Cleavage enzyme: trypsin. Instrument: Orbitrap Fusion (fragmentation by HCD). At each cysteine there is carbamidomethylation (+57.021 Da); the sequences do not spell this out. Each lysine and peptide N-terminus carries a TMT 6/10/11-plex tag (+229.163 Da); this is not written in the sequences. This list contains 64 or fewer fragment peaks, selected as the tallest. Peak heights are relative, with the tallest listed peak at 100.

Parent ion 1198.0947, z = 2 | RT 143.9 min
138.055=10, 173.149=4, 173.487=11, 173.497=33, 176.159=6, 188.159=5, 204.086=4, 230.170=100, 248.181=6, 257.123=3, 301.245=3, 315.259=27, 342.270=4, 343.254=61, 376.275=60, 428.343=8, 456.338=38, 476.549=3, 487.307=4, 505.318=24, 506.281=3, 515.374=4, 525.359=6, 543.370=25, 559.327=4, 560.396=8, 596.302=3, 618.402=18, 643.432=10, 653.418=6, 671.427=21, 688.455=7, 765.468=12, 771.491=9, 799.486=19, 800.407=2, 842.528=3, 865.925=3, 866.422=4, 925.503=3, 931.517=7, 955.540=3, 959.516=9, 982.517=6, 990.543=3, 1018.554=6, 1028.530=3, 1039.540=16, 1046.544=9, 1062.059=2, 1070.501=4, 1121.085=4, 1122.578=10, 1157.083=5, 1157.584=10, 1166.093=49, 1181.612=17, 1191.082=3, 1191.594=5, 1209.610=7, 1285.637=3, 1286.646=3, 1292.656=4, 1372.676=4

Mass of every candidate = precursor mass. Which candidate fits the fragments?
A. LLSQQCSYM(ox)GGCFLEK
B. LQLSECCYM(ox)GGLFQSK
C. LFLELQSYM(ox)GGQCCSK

Best fit: A
Matched b and y ion counts: 15 for A, 3 for B and 2 for C.

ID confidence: high
Assignments: 376.275 -> y1+; 505.318 -> y2+; 618.402 -> y3+; 765.468 -> y4+; 925.503 -> y5+; 982.517 -> y6+; 1039.540 -> y7+; 343.254 -> b1+; 456.338 -> b2+; 543.370 -> b3+; 671.427 -> b4+; 799.486 -> b5+; 959.516 -> b6+; 1046.544 -> b7+; 1209.610 -> b8+; 487.307 -> y2-H2O+; 1122.578 -> y8-CH4SO+; 1285.637 -> y9-CH4SO+; 1372.676 -> y10-CH4SO+; 525.359 -> b3-H2O+; 653.418 -> b4-H2O+; 1028.530 -> b7-H2O+; 1191.594 -> b8-H2O+; 1292.656 -> b9-CH4SO+; 315.259 -> a1+; 428.343 -> a2+; 515.374 -> a3+; 643.432 -> a4+; 771.491 -> a5+; 931.517 -> a6+; 1018.554 -> a7+; 1181.612 -> a8+; 1166.093 -> parent-CH4SO++; 257.123 -> internal-QQ; 230.170 -> intact tag; 1286.646 -> y9-CH4SO+ iso1